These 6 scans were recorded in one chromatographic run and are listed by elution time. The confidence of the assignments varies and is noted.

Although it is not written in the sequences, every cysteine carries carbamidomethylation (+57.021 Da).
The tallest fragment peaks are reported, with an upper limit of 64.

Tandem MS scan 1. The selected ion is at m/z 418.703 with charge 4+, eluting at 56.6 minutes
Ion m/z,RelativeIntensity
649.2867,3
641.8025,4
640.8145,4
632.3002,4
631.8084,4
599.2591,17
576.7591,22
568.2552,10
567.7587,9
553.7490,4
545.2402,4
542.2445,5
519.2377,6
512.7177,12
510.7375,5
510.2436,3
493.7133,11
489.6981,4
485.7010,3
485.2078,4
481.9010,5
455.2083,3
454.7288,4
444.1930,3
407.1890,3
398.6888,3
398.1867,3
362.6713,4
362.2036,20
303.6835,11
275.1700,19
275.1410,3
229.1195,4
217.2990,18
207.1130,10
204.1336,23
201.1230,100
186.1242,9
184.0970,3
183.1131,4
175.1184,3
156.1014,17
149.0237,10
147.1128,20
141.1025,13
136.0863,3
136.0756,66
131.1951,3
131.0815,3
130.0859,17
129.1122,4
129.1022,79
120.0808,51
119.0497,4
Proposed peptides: none found

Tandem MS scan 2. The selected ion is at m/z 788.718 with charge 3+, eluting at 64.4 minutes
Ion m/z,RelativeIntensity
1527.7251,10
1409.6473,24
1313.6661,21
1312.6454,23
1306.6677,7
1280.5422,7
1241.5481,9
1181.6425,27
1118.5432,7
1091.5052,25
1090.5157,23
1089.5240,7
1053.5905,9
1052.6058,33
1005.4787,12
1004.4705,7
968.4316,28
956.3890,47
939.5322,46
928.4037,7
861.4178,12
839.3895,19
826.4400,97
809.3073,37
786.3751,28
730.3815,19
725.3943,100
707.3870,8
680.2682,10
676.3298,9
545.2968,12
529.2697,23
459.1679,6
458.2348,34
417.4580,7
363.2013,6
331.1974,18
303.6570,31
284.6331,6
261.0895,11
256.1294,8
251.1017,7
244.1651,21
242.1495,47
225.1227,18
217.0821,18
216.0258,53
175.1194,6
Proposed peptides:
1) IQTDYSESQMELITPVAHSSK (good)
Assigned peaks: 458.2348 = y4, 529.2697 = y5, 725.3943 = y7, 363.2013 = y7^2, 826.4400 = y8, 939.5322 = y9, 1052.6058 = y10, 1181.6425 = y11, 242.1495 = b2, 707.3870 = y7-18, 225.1227 = b2-17, 217.0821 = internal-TD, 251.1017 = internal-YS, 261.0895 = internal-ME

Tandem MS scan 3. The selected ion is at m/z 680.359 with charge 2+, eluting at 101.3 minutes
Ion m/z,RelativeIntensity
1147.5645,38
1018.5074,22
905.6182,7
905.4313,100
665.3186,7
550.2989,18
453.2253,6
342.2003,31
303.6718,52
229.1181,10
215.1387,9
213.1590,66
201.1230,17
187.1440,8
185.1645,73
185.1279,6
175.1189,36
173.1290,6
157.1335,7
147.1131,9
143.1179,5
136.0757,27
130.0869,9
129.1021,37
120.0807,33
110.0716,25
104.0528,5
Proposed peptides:
1) LVELPE[+14.0157]DFLDR (good)
Assigned peaks: 175.1189 = y1, 550.2989 = y4, 665.3186 = y5, 905.4313 = y7, 453.2253 = y7^2, 1018.5074 = y8, 1147.5645 = y9, 213.1590 = b2, 342.2003 = b3, 185.1645 = a2, 201.1230 = internal-VE-28, 229.1181 = internal-VE, 120.0807 = imm. F

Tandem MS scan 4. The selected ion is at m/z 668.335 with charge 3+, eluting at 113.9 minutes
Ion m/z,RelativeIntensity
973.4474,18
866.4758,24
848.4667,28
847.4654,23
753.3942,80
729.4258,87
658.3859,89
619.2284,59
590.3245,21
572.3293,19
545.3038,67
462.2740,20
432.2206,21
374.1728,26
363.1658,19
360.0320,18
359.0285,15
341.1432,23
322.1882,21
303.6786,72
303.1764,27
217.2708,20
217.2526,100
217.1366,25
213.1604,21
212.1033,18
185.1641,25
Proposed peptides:
1) IGLAPNEYDYLYQAMLK via the M+1 peak (tentative)
2) IGLAPN[+0.9840]EYDYLYQAMLK (speculative)
The extra dalton could be deamidation or an isotope peak.
Assigned peaks (best match): 462.2740 = y4, 590.3245 = y5, 753.3942 = y6, 866.4758 = y7, 973.4474 = b9

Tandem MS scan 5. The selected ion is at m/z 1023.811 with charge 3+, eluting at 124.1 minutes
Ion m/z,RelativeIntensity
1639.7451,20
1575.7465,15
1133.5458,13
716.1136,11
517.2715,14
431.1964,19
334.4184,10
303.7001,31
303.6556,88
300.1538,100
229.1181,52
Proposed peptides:
1) DIAMVFQN[+0.9840]YALYPHM[+15.9949]SVYENMAFGLK (speculative)
2) DIAMVFQNYALYPHMSVYENM[+15.9949]AFGLK via the M+1 peak (speculative)
3) DIAMVFQNYALYPHM[+15.9949]SVYENMAFGLK via the M+1 peak (speculative)
4) DIAMVFQ[+0.9840]NYALYPHM[+15.9949]SVYENMAFGLK (speculative)
Assigned peaks (best match): 1639.7451 = y14, 229.1181 = b2, 300.1538 = b3, 431.1964 = b4

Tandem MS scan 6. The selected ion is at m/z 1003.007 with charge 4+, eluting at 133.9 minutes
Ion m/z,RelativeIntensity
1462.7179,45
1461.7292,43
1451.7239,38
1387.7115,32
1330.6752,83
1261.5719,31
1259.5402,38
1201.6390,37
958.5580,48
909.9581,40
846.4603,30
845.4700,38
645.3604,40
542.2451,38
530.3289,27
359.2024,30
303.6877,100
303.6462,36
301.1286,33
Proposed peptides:
1) YHEILGVHIIGPAAAEM[+15.9949]INEASTIMENELTVDELLR via the M+1 peak (fair)
2) YHEILGVHIIGPAAAEM[+15.9949]IN[+0.9840]EASTIMENELTVDELLR (speculative)
The extra dalton could be deamidation or an isotope peak.
Assigned peaks (best match): 530.3289 = y4, 645.3604 = y5, 845.4700 = y7, 958.5580 = y8, 1201.6390 = y10, 1330.6752 = y11, 1461.7292 = y12, 301.1286 = b2, 909.9581 = b17^2

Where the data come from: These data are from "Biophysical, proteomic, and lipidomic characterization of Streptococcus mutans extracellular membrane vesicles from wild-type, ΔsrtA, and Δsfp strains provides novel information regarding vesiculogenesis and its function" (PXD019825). Sample origin: Streptococcus mutans serotype C. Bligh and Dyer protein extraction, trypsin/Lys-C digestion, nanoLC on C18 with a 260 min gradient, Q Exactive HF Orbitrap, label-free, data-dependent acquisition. Recorded for this sample: material: cytoplasmic membrane; medium: Terleckyj defined medium; genotype: wild type. Enzyme used for proteolysis: trypsin. Instrument for these spectra: Q Exactive HF.